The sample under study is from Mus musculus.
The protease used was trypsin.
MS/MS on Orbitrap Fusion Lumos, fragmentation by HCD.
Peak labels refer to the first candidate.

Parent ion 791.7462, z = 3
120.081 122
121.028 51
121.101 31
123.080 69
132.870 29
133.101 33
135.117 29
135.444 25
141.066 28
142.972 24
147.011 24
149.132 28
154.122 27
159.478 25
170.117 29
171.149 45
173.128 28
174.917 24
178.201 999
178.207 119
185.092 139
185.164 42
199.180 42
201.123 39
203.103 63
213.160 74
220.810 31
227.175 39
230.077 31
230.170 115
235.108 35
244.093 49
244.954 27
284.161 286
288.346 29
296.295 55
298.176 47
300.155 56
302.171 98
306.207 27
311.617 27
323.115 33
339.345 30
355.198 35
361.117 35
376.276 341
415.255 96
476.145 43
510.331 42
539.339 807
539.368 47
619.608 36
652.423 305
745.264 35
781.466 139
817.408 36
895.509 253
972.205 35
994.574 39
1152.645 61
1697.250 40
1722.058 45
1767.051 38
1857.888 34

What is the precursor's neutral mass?
The m/z less the proton mass (1.00728), all multiplied by 3, is 2372.217 Da.

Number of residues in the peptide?
It has 19 residues.

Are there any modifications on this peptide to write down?
Yes, it bears a TMT 6/10/11-plex tag on K19.

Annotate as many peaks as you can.
imm(F): 120.081
internal TV-CO: 173.128
b2-H2O: 185.092
internal VL-CO: 185.164
internal LL-CO: 199.180
internal TV: 201.123
b2: 203.103
internal VL: 213.160
internal LL: 227.175
internal ND: 230.077
tag ion: 230.170
internal NE: 244.093
b3-H2O: 284.161
internal LAD: 300.155
b3: 302.171
internal DMN: 361.117
y1: 376.276
b4: 415.255
internal DMND: 476.145
b5-H2O: 510.331
y2: 539.339
y3: 652.423
y4: 781.466
y5: 895.509
y6: 994.574
y8: 1152.645

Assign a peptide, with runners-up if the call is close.
TTVLLADMNDFGTVNEIYK(+229.16), 99%